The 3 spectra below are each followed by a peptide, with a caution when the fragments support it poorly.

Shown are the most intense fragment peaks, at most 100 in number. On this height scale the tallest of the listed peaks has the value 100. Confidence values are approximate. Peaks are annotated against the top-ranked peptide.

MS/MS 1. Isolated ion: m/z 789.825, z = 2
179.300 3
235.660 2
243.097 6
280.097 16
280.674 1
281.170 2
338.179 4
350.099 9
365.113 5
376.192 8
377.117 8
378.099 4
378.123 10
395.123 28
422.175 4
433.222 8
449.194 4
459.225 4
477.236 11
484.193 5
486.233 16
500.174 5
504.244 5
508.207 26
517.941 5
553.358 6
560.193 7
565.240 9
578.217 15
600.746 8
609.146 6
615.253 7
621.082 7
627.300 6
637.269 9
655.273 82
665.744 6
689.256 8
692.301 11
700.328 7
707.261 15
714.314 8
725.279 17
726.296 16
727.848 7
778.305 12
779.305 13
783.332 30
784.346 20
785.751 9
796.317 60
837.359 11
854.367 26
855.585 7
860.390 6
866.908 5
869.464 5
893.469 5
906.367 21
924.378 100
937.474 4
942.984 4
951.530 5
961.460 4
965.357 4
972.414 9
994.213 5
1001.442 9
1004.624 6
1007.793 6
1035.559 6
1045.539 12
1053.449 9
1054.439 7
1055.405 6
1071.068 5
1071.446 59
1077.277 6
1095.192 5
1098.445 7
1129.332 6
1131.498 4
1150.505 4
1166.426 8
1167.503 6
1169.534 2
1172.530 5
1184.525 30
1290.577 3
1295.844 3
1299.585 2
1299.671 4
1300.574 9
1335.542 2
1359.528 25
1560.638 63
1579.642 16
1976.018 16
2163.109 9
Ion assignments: 924.378 is b8 | 655.273 is y5 | 796.317 is b7 | 1071.446 is b9 | 1184.525 is b10 | 783.332 is y6 | 395.123 is y3 | 854.367 is y7 | 508.207 is y4 | 906.367 is b8-H2O | 725.279 is b6 | 280.097 is y2 | 578.217 is b5 | 707.261 is b6-H2O | 778.305 is b7-H2O | 837.359 is y7-NH3 | 477.236 is int FLDT | 1053.449 is b9-H2O | 637.269 is y5-H2O | 1001.442 is y8 | 377.117 is y3-H2O | 1098.445 is y9-H2O | 560.193 is b5-H2O | 1167.503 is b10-NH3 | 504.244 is int QFLD | 378.099 is int M[Oxidation]DD
Sequences that fit:
- TVM[Oxidation]DDFAQFLDTC[Carbamidomethyl] [almost certain]
Theoretical neutral mass: 1577.6378 Da; Intensity explained: 53%

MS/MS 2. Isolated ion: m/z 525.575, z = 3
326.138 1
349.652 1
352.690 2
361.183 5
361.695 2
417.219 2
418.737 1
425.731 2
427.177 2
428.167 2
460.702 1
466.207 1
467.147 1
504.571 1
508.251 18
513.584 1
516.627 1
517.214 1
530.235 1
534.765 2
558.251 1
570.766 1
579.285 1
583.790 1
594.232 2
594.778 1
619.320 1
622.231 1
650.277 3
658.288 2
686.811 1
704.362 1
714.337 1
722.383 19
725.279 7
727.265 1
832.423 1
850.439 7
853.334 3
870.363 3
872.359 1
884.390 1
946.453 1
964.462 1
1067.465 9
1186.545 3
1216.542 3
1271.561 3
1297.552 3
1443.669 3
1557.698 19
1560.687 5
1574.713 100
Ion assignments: 1574.713 is p | 722.383 is y5 | 508.251 is y4 | 1067.465 is b8 | 850.439 is y6 | 725.279 is b6 | 361.183 is y3 | 1443.669 is y11 | 1271.561 is b10 | 1297.552 is y10-H2O | 853.334 is b7 | 425.731 is y6(2+) | 594.232 is b5 | 534.765 is y8(2+) | 658.288 is y10(2+) | 361.695 is y5(2+) | 427.177 is b7(2+) | 352.690 is y5-H2O(2+) | 964.462 is y7-NH3 | 704.362 is y5-H2O | 832.423 is y6-H2O
Sequences that fit:
- MKC[Carbamidomethyl]SSMQK[hydroxyisobutyryl]FGER [highly likely]
Theoretical neutral mass: 1573.7051 Da; Intensity explained: 74%

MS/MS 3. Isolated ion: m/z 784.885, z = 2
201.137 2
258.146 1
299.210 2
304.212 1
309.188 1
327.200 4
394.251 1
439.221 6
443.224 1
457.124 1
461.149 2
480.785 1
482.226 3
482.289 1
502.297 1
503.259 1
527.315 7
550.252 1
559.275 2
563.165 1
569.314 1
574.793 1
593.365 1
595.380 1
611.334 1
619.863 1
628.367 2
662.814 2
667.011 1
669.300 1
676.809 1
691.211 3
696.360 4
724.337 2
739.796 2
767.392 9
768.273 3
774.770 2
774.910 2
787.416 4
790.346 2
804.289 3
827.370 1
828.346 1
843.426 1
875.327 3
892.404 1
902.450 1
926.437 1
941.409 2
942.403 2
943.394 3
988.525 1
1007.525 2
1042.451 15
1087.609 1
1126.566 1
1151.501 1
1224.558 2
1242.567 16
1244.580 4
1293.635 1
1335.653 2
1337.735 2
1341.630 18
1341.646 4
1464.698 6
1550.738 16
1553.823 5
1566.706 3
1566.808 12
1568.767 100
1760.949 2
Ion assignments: 1568.767 is p | 1341.630 is y10 | 1242.567 is y9 | 1042.451 is y8 | 527.315 is b4 | 439.221 is y3 | 327.200 is b3 | 941.409 is y7 | 299.210 is a3 | 628.367 is b5 | 1224.558 is y9-H2O | 662.814 is y10-NH3(2+) | 827.370 is y6 | 611.334 is b5-NH3 | 309.188 is b3-H2O | 258.146 is y2-H2O | 1293.635 is b10 | 902.450 is b7
Sequences that fit:
- NLVK[Lactyl]TNC[Carbamidomethyl]DLYEK [more likely than not]

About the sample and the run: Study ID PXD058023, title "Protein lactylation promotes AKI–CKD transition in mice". The material is from Mus musculus. Sample details: material: kidney. Enzyme used for proteolysis: trypsin. The mass spectrometer was timsTOF Pro. Charge deconvolution was applied to those fragments whose charge was readable.